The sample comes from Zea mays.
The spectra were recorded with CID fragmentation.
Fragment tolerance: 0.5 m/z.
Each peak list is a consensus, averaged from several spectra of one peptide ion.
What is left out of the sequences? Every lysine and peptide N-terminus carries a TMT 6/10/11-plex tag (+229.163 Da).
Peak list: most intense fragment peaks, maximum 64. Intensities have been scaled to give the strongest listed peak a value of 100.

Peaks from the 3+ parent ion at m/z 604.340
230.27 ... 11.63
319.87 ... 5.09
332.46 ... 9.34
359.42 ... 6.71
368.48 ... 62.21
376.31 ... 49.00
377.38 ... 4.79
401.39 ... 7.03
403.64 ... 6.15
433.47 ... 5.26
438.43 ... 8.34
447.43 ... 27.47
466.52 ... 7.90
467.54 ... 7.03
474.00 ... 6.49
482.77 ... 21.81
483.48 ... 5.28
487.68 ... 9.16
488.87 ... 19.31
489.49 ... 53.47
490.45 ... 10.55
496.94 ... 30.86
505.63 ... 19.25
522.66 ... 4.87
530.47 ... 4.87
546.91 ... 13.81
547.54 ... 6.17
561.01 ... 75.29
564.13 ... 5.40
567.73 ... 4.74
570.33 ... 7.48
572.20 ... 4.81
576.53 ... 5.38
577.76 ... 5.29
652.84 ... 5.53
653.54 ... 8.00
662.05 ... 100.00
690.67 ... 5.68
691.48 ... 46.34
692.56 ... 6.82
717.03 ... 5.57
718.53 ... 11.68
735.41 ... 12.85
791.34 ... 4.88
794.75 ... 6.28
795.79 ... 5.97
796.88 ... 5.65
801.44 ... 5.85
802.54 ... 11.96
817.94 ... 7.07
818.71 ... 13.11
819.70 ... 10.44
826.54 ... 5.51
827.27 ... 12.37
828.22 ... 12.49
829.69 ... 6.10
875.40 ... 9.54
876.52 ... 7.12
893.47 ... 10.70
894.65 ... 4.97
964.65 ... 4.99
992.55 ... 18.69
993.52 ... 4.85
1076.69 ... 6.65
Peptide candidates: {"RFSDASVQSDIK": 0.99}
Modifications: only the fixed ones
Molecular formula: C73[13C]8H133N19[15N]2O25
Ions assigned: 368.48 -> b4 2+ | 376.31 -> y1 | 377.38 -> y1 13C | 438.43 -> b6-H2O 2+ | 447.43 -> b6 2+ | 489.49 -> y2 | 490.45 -> y2 13C | 496.94 -> b7 2+ | 561.01 -> b8 2+ | 662.05 -> b10 2+ | 691.48 -> y4 | 692.56 -> y4 13C | 718.53 -> b11 2+ | 735.41 -> b4 | 801.44 -> y5-H2O | 802.54 -> y5-NH3 | 875.40 -> b6-H2O | 893.47 -> b6 | 894.65 -> b6 13C | 992.55 -> b7 | 993.52 -> b7 13C | 1076.69 -> y8